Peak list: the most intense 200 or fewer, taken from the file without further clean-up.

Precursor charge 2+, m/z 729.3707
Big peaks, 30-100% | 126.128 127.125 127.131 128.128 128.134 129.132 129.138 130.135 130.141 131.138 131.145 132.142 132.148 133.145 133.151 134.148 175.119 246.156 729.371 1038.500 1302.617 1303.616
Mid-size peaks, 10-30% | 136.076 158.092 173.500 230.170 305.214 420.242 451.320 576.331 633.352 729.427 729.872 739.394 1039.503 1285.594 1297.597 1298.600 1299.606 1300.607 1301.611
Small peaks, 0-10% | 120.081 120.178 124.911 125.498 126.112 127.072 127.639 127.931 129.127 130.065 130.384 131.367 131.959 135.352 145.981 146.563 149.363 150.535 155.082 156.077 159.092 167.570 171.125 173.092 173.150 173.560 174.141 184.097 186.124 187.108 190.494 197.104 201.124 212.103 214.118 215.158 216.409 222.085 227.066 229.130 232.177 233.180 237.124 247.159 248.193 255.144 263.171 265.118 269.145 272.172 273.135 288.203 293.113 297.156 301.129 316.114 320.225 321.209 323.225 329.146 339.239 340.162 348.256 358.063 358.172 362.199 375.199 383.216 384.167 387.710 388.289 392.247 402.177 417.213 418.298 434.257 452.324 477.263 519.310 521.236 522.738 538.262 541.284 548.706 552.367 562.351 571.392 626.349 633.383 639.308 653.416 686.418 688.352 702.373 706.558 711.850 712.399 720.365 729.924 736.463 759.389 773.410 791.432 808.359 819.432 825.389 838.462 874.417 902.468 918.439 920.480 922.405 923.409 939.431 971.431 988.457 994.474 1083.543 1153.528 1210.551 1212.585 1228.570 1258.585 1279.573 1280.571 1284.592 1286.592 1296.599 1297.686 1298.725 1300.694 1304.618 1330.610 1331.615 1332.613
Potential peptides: {"[TMTpro]-DVNWTYEAR": "99%"}
Chemical formula: C59[13C]7H97N15[15N]2O20
Monoisotopic mass: 1456.7271 Da
Bond coverage: 8 of 8
Source protein: Tissue factor (F3, P42533)
Species: Rattus norvegicus
Neutral mass: 1456.727 Da
Residues whose order the peaks leave open: none
Annotation: y1 +R at 175.12; y2 +A at 246.16; y3 +E at 375.20; y4 +Y at 538.26; y5 +T at 639.31; y6 +W at 825.39; y7 +N at 939.43; y8 +V at 1038.50; b1 +[TMTpro]-D at 420.24; b2 +V at 519.31; b3 +N at 633.35; b4 +W at 819.43; b5 +T at 920.48; b6 +Y at 1083.54; b7 +E at 1212.59; y1-NH3 at 158.09; y2-NH3 at 229.13; y3-NH3 at 358.17; y4-NH3 at 521.24; y6-NH3 at 808.36; y7-NH3 at 922.41; b5-H2O at 902.47; a1 at 392.25; a4 at 791.43; precursor-H2O++ at 720.37; precursor++ at 729.37; VN-CO internal at 186.12; VN internal at 214.12; TY-CO internal at 237.12; TY internal at 265.12; NW-CO internal at 273.14; YE internal at 293.11; NW internal at 301.13; NWT-H2O internal at 384.17; NWT internal at 402.18; imm. Y at 136.08; imm. W at 159.09; tag ion at 305.21; reporter at 126.13; reporter at 127.13; reporter at 127.13; reporter at 128.13; reporter at 128.13; reporter at 129.13; reporter at 129.13; reporter at 129.14; reporter at 130.14; reporter at 130.14; reporter at 131.14; reporter at 131.15; reporter at 132.14; reporter at 132.15; reporter at 133.15; reporter at 133.15; reporter at 134.15; y2 M+1 at 247.16; precursor++ M+1 at 729.87; y7-NH3 M+1 at 923.41; y8 M+1 at 1039.50

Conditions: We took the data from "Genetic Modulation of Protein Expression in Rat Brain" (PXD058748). Sample from Rattus norvegicus. Conditions of this sample: material: whole brain. Protease: trypsin. Instrument and fragmentation method: Orbitrap Fusion, HCD.